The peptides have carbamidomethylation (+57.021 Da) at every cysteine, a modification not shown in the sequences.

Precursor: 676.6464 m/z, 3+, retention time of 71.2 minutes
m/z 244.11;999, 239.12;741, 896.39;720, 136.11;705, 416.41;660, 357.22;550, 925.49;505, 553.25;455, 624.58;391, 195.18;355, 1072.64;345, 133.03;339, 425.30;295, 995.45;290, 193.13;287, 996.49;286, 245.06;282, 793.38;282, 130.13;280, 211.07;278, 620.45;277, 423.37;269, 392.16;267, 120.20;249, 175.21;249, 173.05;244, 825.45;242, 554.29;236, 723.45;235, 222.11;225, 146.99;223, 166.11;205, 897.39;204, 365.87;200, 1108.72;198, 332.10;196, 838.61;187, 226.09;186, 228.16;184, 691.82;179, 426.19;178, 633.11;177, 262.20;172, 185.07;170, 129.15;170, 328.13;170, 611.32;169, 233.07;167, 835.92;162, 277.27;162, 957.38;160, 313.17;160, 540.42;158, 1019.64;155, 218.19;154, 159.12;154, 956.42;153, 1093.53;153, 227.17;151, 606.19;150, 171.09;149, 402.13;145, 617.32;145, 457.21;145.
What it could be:
  THYFDEYFSDVAHAGIR [secure]
Modifications: none | Chemical formula: C93H126N24O28 | Calculated monoisotopic mass: 2026.9173 Da | Matched intensity: 32% | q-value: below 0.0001
Peak labels: 175.21 y1, 416.41 y4, 553.25 y5, 277.27 y5++, 624.58 y6, 723.45 y7, 838.61 y8, 925.49 y9, 1072.64 y10, 239.12 b2, 402.13 b3, 793.38 b6, 956.42 b7, 120.20 imm F, 136.11 imm Y

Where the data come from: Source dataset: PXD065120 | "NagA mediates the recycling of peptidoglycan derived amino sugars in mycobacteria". The analysed material came from Mycolicibacterium smegmatis. Protease for the digest: trypsin. Spectra from Orbitrap Fusion. Fragment tolerance: 0.5 m/z.